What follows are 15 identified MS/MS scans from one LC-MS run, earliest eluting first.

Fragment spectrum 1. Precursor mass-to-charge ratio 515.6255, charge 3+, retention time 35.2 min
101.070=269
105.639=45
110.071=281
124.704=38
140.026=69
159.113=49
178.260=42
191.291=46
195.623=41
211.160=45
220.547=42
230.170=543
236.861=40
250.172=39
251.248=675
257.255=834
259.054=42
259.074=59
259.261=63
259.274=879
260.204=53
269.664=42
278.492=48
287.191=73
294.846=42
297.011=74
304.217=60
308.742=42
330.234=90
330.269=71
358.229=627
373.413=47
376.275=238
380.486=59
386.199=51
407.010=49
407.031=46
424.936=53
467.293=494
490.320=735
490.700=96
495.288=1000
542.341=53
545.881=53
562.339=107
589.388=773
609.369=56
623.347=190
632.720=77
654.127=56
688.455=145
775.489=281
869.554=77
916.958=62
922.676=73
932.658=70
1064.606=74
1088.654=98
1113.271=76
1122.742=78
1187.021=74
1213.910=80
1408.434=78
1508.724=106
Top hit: [+229.1629]-GAHQM[+15.9949]SVVNK[+229.1629] (99%)
Error: +0.0 ppm
Intensity explained: 52%
Cleavages seen: 9 of 9
Order not fixed by the main ion series: none
Fragment assignments:
mz,ion
495.288,b3
589.388,y3
490.320,y2
358.229,b2
230.170,tag ion
467.293,a3
110.071,imm. H
775.489,y5
101.070,imm. Q
376.275,y1
623.347,b4
688.455,y4
330.234,a2
287.191,b1

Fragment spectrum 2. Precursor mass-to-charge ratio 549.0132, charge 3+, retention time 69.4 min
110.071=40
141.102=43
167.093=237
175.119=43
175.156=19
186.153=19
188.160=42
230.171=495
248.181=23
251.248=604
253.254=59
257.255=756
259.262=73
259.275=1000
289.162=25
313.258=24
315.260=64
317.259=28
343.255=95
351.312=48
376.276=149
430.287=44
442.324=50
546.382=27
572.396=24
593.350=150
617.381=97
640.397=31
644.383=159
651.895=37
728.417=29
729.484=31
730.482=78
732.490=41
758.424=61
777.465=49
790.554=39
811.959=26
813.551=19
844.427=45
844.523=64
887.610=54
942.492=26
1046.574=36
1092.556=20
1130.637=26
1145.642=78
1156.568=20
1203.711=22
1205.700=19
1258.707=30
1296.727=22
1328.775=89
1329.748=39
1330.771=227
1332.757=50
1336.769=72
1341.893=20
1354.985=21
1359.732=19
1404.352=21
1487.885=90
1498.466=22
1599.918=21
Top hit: [+229.1629]-IVSDNPGK[+229.1629]K[+229.1629] (90%)
Error: -0.1 ppm
Intensity explained: 23%
Cleavages seen: 6 of 8
Order not fixed by the main ion series: S3-D4, G7-K8
Fragment assignments:
mz,ion
230.171,tag ion
644.383,b4
593.350,y7-H2O++
376.276,y1
343.255,b1
315.260,a1
758.424,b5
887.610,y4
442.324,b2
790.554,y3
651.895,y8++
1203.711,y7

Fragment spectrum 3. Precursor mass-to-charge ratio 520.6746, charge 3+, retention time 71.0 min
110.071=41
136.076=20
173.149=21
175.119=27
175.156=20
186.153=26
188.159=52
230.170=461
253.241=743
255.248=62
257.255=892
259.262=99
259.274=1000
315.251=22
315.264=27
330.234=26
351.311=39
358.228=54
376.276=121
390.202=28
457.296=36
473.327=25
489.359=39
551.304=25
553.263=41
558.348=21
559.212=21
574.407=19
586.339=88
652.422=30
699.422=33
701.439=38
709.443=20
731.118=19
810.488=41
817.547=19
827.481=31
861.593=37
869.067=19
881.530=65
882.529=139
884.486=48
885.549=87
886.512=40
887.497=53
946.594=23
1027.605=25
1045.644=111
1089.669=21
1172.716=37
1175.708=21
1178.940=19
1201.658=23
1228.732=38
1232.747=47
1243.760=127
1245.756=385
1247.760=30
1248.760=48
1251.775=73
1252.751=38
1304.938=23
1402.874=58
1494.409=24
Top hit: [+229.1629]-QVELQK[+229.1629]K[+229.1629] (90%)
Error: +0.3 ppm
Intensity explained: 15%
Cleavages seen: 6 of 6
Order not fixed by the main ion series: none
Fragment assignments:
mz,ion
230.170,tag ion
376.276,y1
586.339,b3
358.228,b1
861.593,y3
457.296,b2
699.422,b4
827.481,b5
330.234,a1
558.348,a3

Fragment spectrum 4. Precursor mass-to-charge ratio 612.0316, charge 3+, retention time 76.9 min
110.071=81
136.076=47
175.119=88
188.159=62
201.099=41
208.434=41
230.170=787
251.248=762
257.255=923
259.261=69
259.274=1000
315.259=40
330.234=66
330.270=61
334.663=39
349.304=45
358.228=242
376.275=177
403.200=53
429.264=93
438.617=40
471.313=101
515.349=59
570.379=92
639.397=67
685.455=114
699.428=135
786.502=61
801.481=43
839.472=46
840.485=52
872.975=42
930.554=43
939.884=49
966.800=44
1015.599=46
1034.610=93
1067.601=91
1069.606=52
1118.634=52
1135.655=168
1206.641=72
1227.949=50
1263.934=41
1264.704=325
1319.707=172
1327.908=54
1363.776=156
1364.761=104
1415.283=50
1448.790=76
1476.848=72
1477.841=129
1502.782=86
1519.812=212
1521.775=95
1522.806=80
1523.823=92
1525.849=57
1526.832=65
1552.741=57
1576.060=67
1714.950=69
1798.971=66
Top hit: [+229.1629]-QIVETSGSTGLRK[+229.1629] (99%)
Error: +0.2 ppm
Intensity explained: 34%
Cleavages seen: 6 of 12
Order not fixed by the main ion series: S6-R12
Fragment assignments:
mz,ion
230.170,tag ion
1264.704,y10
358.228,b1
376.275,y1
1135.655,y9
1363.776,y11
699.428,b4
1477.841,y12 M+1
685.455,y4-NH3
471.313,b2
1034.610,y8
570.379,b3
1476.848,y12
330.234,a1
786.502,y5-NH3
515.349,y2-NH3
1118.634,y9-NH3
930.554,y7-NH3

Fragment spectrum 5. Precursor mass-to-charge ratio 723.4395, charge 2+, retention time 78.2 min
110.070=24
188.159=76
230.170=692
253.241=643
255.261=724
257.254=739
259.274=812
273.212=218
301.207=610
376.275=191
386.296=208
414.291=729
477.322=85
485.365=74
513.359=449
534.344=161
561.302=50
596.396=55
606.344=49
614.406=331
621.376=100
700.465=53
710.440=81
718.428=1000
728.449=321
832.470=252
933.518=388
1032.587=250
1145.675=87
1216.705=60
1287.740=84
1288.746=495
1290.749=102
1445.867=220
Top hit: [+229.1629]-AIVTNPSGTK[+229.1629] (99%)
Error: -0.7 ppm
Intensity explained: 62%
Cleavages seen: 9 of 9
Order not fixed by the main ion series: none
Fragment assignments:
mz,ion
718.428,y5
414.291,b2
230.170,tag ion
301.207,b1
513.359,b3
933.518,y7
614.406,b4
728.449,b5
832.470,y6
1032.587,y8
1445.867,p
273.212,a1
386.296,a2
376.275,y1
534.344,y3
621.376,y4
1145.675,y9
477.322,y2
710.440,b5-H2O
485.365,a3
596.396,b4-H2O

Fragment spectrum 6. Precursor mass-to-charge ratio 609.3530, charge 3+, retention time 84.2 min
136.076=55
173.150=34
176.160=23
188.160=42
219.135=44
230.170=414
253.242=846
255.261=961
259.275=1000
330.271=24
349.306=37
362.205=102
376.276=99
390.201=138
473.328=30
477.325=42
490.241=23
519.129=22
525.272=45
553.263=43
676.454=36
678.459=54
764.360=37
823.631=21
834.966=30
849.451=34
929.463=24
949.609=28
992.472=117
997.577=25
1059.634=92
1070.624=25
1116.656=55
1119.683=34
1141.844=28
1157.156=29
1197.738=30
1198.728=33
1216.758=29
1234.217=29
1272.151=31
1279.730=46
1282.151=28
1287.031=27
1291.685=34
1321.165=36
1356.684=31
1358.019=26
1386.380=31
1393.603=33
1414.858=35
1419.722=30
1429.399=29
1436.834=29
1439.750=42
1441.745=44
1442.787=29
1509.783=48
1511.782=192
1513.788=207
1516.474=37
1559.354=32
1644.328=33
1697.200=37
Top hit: [+229.1629]-C[+57.0215]YGPGLDK[+229.1629]TK[+229.1629] (90%)
Error: -0.3 ppm
Intensity explained: 19%
Cleavages seen: 8 of 9
Order not fixed by the main ion series: P4-G5
Fragment assignments:
mz,ion
230.170,tag ion
390.201,b1
992.472,b7
362.205,a1
376.276,y1
136.076,imm. Y
525.272,a2
553.263,b2
477.325,y2
764.360,b5
1216.758,y7
949.609,y4

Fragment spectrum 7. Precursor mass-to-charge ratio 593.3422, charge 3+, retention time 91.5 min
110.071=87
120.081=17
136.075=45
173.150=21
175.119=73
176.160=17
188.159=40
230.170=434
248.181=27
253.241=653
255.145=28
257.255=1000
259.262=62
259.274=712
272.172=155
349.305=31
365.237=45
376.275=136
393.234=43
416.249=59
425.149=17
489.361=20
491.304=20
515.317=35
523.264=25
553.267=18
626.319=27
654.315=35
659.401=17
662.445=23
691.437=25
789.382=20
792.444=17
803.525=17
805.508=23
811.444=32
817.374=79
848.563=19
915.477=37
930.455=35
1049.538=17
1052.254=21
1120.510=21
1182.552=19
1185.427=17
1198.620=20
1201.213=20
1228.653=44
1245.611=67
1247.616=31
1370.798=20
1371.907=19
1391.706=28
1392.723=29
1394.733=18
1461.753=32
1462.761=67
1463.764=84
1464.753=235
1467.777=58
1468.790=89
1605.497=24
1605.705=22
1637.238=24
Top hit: [+229.1629]-YC[+57.0215]TYIK[+229.1629]DK[+229.1629] (90%)
Error: -0.3 ppm
Intensity explained: 18%
Cleavages seen: 7 of 7
Order not fixed by the main ion series: none
Fragment assignments:
mz,ion
230.170,tag ion
376.275,y1
817.374,b4
365.237,a1
136.075,imm. Y
393.234,b1
654.315,b3
930.455,b5
626.319,a3
491.304,y2
789.382,a4
848.563,y3
553.267,b2

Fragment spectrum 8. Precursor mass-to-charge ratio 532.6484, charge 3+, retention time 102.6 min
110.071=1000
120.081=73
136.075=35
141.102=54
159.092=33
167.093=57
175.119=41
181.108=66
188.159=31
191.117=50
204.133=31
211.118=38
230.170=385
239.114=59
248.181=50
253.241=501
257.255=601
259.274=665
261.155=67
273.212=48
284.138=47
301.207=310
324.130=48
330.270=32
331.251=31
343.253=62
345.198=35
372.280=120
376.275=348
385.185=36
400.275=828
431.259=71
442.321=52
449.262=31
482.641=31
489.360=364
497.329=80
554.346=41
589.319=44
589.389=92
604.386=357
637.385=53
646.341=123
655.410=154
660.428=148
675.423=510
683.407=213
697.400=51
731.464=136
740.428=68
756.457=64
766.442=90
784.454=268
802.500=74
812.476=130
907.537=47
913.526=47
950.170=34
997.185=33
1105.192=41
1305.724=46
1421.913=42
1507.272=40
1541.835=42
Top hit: [+229.1629]-AVPWTHADIK[+229.1629] (99%)
Error: -0.2 ppm
Intensity explained: 59%
Cleavages seen: 9 of 9
Order not fixed by the main ion series: none
Fragment assignments:
mz,ion
110.071,imm. H
400.275,b2
675.423,y4
230.170,tag ion
489.360,y2
604.386,y3
376.275,y1
301.207,b1
784.454,b5
683.407,b4
655.410,a4
812.476,y5
372.280,a2
766.442,b5-H2O
497.329,b3
756.457,a5
239.114,internal-TH
324.130,internal-HAD
273.212,a1
284.138,internal-PW
913.526,y6
211.118,internal-TH-CO
385.185,internal-PWT
159.092,imm. W

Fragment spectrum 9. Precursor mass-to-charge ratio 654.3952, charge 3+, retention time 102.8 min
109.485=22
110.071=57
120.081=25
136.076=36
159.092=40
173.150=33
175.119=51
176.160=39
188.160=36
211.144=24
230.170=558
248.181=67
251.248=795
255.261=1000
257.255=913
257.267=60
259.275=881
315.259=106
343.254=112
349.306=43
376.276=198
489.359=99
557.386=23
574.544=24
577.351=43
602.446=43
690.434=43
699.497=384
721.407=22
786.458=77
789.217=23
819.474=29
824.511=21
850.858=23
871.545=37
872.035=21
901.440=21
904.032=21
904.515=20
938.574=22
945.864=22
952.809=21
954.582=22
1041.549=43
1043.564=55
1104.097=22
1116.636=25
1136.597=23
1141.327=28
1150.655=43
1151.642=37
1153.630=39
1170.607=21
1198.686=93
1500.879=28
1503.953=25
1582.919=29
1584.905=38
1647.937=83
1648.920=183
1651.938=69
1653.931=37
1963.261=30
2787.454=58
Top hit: [+229.1629]-IK[+229.1629]NEM[+15.9949]GDPLLK[+229.1629] (90%)
Error: +0.1 ppm
Intensity explained: 23%
Cleavages seen: 6 of 10
Order not fixed by the main ion series: K2-M5, G6-D7
Fragment assignments:
mz,ion
230.170,tag ion
699.497,y4
376.276,y1
343.254,b1
315.259,a1
489.359,y2
1198.686,b7-CH4SO
602.446,y3
871.545,y6
954.582,y7-CH4SO

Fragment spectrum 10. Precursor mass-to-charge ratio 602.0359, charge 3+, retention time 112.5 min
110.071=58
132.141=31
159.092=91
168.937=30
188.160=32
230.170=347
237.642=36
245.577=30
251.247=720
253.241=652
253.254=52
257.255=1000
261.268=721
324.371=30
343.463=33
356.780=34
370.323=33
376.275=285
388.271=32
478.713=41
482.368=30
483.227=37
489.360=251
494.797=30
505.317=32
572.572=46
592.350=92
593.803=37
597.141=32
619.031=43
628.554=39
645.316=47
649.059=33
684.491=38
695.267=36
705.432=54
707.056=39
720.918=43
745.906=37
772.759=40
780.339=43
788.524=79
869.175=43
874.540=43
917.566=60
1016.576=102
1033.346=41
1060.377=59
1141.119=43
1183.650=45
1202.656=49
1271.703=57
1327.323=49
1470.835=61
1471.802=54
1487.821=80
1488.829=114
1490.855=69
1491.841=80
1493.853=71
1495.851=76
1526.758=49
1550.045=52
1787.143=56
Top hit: [+229.1629]-K[+229.1629]NGEEWLIK[+229.1629] (90%)
Error: -0.2 ppm
Intensity explained: 19%
Cleavages seen: 5 of 8
Order not fixed by the main ion series: K1-E4
Fragment assignments:
mz,ion
230.170,tag ion
376.275,y1
489.360,y2
1016.576,b5
159.092,imm. W
788.524,y4
917.566,y5
1202.656,b6

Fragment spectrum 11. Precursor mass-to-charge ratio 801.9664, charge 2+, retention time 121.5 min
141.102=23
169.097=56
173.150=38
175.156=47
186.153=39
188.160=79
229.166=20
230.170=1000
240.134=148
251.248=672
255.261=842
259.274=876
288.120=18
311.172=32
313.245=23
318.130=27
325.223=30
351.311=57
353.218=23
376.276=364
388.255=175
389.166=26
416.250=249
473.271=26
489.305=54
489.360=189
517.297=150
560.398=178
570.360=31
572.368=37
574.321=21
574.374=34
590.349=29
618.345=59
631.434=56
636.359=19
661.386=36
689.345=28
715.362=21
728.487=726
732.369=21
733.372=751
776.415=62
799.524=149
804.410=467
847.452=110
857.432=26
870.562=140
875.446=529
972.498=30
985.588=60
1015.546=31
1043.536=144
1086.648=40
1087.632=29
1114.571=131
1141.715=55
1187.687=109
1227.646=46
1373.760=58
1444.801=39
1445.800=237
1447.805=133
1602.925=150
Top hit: [+229.1629]-WTTDAAPAAIK[+229.1629] (99%)
Error: -0.0 ppm
Intensity explained: 65%
Cleavages seen: 10 of 10
Order not fixed by the main ion series: none
Fragment assignments:
mz,ion
230.170,tag ion
733.372,b4
728.487,y5
875.446,b6
804.410,b5
376.276,y1
416.250,b1
489.360,y2
560.398,y3
388.255,a1
1602.925,p
517.297,b2
799.524,y6
240.134,internal-AAP
1043.536,b8
870.562,y7
1114.571,b9
847.452,a6
1187.687,y10
776.415,a5
985.588,y8
618.345,b3
631.434,y4
169.097,internal-AP
489.305,a2
1227.646,b10
311.172,internal-AAPA
1015.546,a8
972.498,b7
590.349,a3
318.130,internal-TTD
857.432,b6-H2O
389.166,internal-TTDA
353.218,internal-PAAI
141.102,internal-AP-CO
715.362,b4-H2O
288.120,internal-TDA

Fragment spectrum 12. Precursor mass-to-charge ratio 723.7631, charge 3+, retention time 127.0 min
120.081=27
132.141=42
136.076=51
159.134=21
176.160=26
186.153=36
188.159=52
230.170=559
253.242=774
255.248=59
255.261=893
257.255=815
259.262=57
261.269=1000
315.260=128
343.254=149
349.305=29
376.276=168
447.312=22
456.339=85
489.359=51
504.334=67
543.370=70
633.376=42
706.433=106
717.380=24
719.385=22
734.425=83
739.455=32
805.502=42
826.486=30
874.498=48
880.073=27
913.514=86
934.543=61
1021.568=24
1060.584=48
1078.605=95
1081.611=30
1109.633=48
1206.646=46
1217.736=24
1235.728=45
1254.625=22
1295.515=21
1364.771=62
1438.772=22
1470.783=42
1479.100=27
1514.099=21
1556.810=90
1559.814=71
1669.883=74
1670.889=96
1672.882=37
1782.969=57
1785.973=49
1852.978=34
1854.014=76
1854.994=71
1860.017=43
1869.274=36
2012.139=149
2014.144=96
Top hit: [+229.1629]-ILSYVESGK[+229.1629]TEGAK[+229.1629] (99%)
Error: +0.6 ppm
Intensity explained: 26%
Cleavages seen: 13 of 13
Order not fixed by the main ion series: none
Fragment assignments:
mz,ion
230.170,tag ion
376.276,y1
343.254,b1
315.260,a1
706.433,b4
1078.605,b8
456.339,b2
734.425,y5
543.370,b3
504.334,y3
1364.771,y9
934.543,b6
136.076,imm. Y
1060.584,b8-H2O
1235.728,y8
633.376,y4
805.502,b5
1021.568,b7
447.312,y2

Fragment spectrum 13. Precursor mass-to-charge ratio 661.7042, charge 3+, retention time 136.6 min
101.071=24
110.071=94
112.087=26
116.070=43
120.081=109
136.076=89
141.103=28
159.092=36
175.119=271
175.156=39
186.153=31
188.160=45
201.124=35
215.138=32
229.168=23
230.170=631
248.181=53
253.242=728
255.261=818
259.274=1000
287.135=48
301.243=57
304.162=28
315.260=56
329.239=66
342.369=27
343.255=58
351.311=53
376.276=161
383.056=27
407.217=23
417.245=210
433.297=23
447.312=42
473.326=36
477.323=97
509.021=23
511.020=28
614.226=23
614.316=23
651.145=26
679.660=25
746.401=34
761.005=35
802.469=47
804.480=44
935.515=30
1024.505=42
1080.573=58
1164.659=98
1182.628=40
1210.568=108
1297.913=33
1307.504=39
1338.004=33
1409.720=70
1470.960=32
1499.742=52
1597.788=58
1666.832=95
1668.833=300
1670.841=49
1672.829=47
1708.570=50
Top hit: [+229.1629]-VSK[+229.1629]GEMFTLDIER (90%)
Error: -0.2 ppm
Intensity explained: 24%
Cleavages seen: 7 of 12
Order not fixed by the main ion series: S2-K3, G4-E5, M6-F7, T8-D10
Fragment assignments:
mz,ion
230.170,tag ion
175.119,y1
417.245,y3
120.081,imm. F
1210.568,y10
329.239,b1
301.243,a1
287.135,y2-NH3
1024.505,y8
746.401,y6
304.162,y2
112.087,imm. R-NH3

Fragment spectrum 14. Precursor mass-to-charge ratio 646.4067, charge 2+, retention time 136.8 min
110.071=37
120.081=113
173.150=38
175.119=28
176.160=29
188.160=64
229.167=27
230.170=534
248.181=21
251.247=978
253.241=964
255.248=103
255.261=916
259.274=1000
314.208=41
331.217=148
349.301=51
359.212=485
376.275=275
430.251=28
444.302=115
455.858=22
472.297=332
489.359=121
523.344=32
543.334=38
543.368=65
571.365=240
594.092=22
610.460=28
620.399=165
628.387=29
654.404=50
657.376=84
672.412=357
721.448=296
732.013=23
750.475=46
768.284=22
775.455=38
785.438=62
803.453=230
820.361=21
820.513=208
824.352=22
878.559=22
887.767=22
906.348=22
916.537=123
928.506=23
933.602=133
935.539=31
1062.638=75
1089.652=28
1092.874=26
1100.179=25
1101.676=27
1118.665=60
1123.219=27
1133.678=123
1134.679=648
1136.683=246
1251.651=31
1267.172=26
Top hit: [+229.1629]-ELVTMLK[+229.1629] (99%)
Error: +0.1 ppm
Intensity explained: 39%
Cleavages seen: 6 of 6
Order not fixed by the main ion series: none
Fragment assignments:
mz,ion
230.170,tag ion
359.212,b1
672.412,b4
472.297,b2
721.448,y4
376.275,y1
571.365,b3
803.453,b5
820.513,y5
620.399,y3
331.217,a1
933.602,y6
916.537,b6
489.359,y2
444.302,a2
543.368,a3
785.438,b5-H2O
654.404,b4-H2O
314.208,internal-LVT
775.455,a5

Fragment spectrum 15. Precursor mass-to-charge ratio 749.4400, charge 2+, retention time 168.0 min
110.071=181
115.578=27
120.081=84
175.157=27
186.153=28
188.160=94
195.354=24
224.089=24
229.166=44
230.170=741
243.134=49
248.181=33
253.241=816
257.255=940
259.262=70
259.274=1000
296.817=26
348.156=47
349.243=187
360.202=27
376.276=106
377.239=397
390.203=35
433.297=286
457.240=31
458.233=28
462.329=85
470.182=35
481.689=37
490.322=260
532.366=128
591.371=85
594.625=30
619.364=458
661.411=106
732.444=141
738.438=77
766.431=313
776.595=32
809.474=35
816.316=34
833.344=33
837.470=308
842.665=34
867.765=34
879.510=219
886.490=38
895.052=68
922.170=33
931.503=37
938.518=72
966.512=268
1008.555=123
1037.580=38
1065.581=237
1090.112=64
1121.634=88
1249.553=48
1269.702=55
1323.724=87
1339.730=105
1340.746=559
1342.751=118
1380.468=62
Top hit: [+229.1629]-FLEFAEVGK[+229.1629] (99%)
Error: +0.7 ppm
Intensity explained: 50%
Cleavages seen: 8 of 8
Order not fixed by the main ion series: none
Fragment assignments:
mz,ion
230.170,tag ion
619.364,b3
377.239,b1
766.431,b4
837.470,b5
433.297,y2
966.512,b6
490.322,b2
1065.581,b7
879.510,y6
349.243,a1
732.444,y5
532.366,y3
1008.555,y7
376.276,y1
661.411,y4
1121.634,y8
462.329,a2
591.371,a3
120.081,imm. F
738.438,a4
938.518,a6
348.156,internal-EFA
1037.580,a7
390.203,internal-LEF
809.474,a5

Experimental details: The biological source of the sample is Mytilus galloprovincialis. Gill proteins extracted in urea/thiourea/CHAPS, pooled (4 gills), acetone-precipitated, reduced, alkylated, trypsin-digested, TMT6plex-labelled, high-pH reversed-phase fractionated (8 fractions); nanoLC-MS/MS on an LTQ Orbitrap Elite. Sample details: run type: fraction series; material: gills; mixed conditions: control, solvent control (acetone) and TDCPP 10 µg/L at 7 and 28 days; extract: high pH reversed-phase peptide fraction; fraction: fraction 6. Digested with trypsin. Acquisition was done on LTQ Orbitrap Elite.